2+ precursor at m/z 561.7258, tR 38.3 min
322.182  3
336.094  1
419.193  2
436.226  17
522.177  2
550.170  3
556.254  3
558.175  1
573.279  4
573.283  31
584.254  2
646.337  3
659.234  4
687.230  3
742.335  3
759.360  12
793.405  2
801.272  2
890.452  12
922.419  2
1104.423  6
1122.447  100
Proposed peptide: C(pyrocam)GYWHNFR
Probability correct: 75%
Competing matches: none
Precursor neutral mass: 1121.437 Da
Fragment assignments:
322.182  3 "y2"
336.094  1 "a3"
419.193  2 "none"
436.226  17 "y3"
522.177  2 "a4"
550.170  3 "b4"
556.254  3 "y4-NH3"
558.175  1 "none"
573.279  4 "none"
573.283  31 "y4"
584.254  2 "none"
646.337  3 "none"
659.234  4 "a5"
687.230  3 "b5"
742.335  3 "y5-NH3"
759.360  12 "y5"
793.405  2 "none"
801.272  2 "b6"
890.452  12 "none"
922.419  2 "y6"
1104.423  6 "none"
1122.447  100 "precursor"

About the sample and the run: Protease used: trypsin.